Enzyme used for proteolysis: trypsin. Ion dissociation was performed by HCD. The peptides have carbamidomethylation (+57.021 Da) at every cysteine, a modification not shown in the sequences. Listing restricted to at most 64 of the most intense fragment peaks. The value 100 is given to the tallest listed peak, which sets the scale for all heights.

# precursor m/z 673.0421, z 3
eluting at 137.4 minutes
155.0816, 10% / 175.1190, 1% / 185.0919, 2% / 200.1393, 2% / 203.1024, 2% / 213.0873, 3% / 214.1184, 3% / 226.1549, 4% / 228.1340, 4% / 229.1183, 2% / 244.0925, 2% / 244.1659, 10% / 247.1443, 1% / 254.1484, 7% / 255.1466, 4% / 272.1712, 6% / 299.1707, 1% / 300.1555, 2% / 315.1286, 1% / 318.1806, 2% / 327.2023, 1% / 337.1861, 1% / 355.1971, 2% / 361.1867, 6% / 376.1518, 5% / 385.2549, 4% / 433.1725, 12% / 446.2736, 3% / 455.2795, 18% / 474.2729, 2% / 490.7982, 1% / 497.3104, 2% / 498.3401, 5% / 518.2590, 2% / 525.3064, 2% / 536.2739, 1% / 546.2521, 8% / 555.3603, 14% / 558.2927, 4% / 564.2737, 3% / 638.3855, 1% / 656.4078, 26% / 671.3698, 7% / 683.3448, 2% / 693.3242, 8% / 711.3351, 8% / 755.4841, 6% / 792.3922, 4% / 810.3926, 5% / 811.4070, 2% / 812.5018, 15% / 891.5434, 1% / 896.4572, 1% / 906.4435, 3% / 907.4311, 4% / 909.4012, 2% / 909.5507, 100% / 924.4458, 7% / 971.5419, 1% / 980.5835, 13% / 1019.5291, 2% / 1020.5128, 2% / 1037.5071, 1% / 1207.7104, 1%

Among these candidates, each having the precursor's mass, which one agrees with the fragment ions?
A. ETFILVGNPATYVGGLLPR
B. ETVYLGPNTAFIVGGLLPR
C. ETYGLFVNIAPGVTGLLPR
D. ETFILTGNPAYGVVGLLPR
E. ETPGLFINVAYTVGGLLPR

C. The b and y ion matches total 5 for A, 5 for B, 15 for C, 5 for D and 6 for E.

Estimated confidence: secure
Peak annotations:
  909.5507 y9
  656.4078 y6
  455.2795 y9^2
  812.5018 y8
  555.3603 y5
  980.5835 y10
  433.1725 b4-H2O
  155.0816 PG internal
  546.2521 b5-H2O
  693.3242 b6-H2O
  711.3351 b6
  254.1484 PGV internal
  924.4458 b8
  272.1712 y2
  755.4841 y7
  361.1867 FVN internal
  376.1518 b3-H2O
  498.3401 y4
  792.3922 b7-H2O
  228.1340 NI internal
  385.2549 y3
  255.1466 y2-NH3
  213.0873 b2-H2O
  906.4435 b8-H2O
  446.2736 y9-H2O^2
  214.1184 VN internal
  318.1806 GLF internal
  200.1393 NI-CO internal
  1019.5291 b9-H2O
  203.1024 a2
  1020.5128 b9-NH3
  355.1971 PGVT internal
  474.2729 LFVN internal
  525.3064 PGVTGL internal
  490.7982 y10^2
  327.2023 VNI internal
  1207.7104 y12
  891.5434 y9-H2O
  247.1443 FV internal
  175.1190 y1
  896.4572 a8
  299.1707 NIA internal